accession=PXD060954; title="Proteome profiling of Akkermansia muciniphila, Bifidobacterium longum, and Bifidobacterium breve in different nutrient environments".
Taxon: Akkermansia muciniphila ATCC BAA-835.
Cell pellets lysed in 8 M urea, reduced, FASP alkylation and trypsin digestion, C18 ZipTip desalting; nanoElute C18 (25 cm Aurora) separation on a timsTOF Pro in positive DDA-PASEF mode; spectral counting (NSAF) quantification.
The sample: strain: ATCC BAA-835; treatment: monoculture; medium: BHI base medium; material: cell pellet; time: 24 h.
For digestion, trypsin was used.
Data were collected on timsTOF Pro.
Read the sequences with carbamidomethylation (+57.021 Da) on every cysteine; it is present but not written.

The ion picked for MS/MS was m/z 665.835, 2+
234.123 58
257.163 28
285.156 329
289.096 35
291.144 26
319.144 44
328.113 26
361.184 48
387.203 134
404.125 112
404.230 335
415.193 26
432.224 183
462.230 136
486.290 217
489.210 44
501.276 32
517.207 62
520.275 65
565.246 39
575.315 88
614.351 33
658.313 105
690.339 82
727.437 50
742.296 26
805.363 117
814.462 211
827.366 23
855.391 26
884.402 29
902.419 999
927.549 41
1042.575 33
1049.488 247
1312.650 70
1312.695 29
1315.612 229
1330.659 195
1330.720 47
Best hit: CGADISLQPELK (prob. 0.99)
PTMs: only the fixed ones
Molecular formula: C56H95N15O20S
Calculated mass: 1329.6599 Da
Matched intensity: 23%
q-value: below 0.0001
Protein match: Ankyrin (Amuc_1548, B2ULI2)
Taxon: Akkermansia muciniphila
Precursor neutral mass: 1329.655 Da
Residues the ladder does not order: C1-A3, P9-K12
Matched peaks: 289.096 (b3) | 404.125 (b4) | 486.290 (y4) | 489.210 (a5) | 517.207 (b5) | 614.351 (y5) | 727.437 (y6) | 814.462 (y7) | 827.366 (b8-H2O) | 927.549 (y8) | 1042.575 (y9) | 1330.659 (p)